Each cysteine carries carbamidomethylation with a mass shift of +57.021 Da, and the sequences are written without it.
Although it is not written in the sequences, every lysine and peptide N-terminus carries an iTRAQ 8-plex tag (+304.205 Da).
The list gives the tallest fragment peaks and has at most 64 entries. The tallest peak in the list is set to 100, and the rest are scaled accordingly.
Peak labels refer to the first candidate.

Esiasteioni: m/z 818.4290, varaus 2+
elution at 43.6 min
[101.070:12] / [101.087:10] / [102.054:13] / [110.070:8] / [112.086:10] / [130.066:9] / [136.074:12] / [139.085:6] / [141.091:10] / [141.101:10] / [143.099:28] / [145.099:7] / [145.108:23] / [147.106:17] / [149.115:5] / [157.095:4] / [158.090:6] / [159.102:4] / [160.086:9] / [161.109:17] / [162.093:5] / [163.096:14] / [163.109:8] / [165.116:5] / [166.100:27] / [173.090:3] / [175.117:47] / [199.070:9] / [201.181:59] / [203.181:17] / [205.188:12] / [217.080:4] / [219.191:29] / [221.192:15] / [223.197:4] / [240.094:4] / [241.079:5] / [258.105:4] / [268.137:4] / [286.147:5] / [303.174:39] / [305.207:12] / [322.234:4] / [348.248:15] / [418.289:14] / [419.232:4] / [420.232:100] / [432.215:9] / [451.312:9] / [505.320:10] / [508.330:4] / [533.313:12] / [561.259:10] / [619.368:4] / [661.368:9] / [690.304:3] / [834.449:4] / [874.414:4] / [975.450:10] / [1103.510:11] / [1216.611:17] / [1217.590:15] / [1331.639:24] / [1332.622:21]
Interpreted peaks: 175.117 (y1), 303.174 (y2), 432.215 (y3), 561.259 (y4), 690.304 (y5), 874.414 (y7), 975.450 (y8), 1103.510 (y9), 1216.611 (y10), 420.232 (b1), 533.313 (b2), 661.368 (b3), 158.090 (y1-NH3), 286.147 (y2-NH3), 505.320 (a2), 101.070 (Imm-Q), 102.054 (Imm-E), 112.086 (Imm-R-NH3), 305.207 (tag ion)
Suggested sequence: DIQTALEEEQR [0.99]
Modifications: only the fixed ones; Molecular formula: C61[13C]7H114N19[15N]O26; Mass error: +1.0 ppm; Intensity explained: 39%; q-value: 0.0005; Order not fixed by the main ion series: A5-L6

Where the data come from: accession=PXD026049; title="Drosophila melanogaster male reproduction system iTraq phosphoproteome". Sample species: Drosophila melanogaster. Recorded for this sample: material: male reproductive system (testis, accessory gland, ejaculatory duct, ejaculatory bulb); extract: TiO2 phosphopeptide enrichment; mixed conditions: Wolbachia wMel-infected and uninfected males, 3 replicates each. Enzyme used for proteolysis: trypsin. Fragmentation by HCD; spectra measured on Q Exactive HF.